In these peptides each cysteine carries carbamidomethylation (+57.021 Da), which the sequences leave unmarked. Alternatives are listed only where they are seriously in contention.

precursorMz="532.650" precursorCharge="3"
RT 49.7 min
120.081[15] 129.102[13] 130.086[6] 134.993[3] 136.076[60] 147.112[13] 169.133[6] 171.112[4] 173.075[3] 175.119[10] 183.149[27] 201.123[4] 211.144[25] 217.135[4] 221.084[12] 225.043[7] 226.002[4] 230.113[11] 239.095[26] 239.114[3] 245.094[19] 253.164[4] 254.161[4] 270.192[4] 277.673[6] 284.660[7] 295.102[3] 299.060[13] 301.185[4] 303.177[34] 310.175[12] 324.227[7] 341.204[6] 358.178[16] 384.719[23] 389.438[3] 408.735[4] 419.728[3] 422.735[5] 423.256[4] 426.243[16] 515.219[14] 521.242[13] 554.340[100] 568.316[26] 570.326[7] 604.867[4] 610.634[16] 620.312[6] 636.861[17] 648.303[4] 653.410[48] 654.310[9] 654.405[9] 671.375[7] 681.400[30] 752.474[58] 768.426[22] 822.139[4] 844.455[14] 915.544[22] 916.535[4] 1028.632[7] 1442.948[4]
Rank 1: PIIPM(ox)LYVVPRPGK
Certainty: 0.99
Modifications: oxidation on M5; Elemental formula: C76H126N18O17S; Calculated mass: 1594.9269 Da; Bonds covered: 9 of 13; Residues the ladder does not order: P1-I2, P4-M5, P10-R11, P12-G13
Annotated peaks: 554.340 = y5 | 136.076 = immonium Y | 752.474 = y7 | 653.410 = y6 | 681.400 = b6 | 183.149 = a2 | 568.316 = b5 | 211.144 = b2 | 915.544 = y8 | 245.094 = int PM(ox) | 636.861 = y11^2+ | 358.178 = int IPM(ox) | 844.455 = b7 | 147.112 = y1 | 129.102 = y1-H2O | 521.242 = int PM(ox)LY | 1028.632 = y9 | 324.227 = b3 | 277.673 = y5^2+ | 620.312 = int PM(ox)LYV | 130.086 = y1-NH3 | 301.185 = y3 | 254.161 = int PR

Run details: Sample origin: Homo sapiens. The sample was digested using trypsin. The fragments were produced by HCD.